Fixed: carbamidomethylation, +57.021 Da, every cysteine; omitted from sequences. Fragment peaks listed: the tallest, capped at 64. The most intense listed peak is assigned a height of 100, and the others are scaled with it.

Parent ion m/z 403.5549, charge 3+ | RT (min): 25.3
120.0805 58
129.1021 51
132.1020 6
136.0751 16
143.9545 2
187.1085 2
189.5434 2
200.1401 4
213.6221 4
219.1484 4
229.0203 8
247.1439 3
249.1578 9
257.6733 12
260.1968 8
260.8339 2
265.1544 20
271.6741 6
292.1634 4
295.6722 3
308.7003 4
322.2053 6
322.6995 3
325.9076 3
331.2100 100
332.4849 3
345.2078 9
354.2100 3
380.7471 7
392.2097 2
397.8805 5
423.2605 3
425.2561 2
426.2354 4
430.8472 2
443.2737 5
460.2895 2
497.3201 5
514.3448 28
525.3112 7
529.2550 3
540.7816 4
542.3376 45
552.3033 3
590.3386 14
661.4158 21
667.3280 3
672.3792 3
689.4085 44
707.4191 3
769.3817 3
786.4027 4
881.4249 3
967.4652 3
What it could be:
  KAKDVDEYKL | 0.99
Formula: C54H89N13O18
Intensity explained: 12%
Bond coverage: 8 of 9
Source protein: PH and SEC7 domain-containing protein 3 (PSD3, Q9NYI0)
Taxon: Homo sapiens
Measured neutral mass: 1207.643 Da
Order not fixed by the main ion series: D4-V5
Peaks accounted for:
y1	132.10
y2	260.20
y3	423.26
y4	552.30
y5	667.33
y7	881.42
y9++	540.78
b2	200.14
b7	786.40
b4-NH3	426.24
b4-NH3++	213.62
p-NH3+++	397.88
imm(Y)	136.08

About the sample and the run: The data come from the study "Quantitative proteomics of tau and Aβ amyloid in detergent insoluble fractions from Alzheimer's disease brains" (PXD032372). Sample from Homo sapiens. Sample conditions: material: frontal cortex; clinical group: Alzheimer's disease. The digesting enzyme was Lys-N. MS2 spectra: HCD, acquired on Orbitrap Eclipse.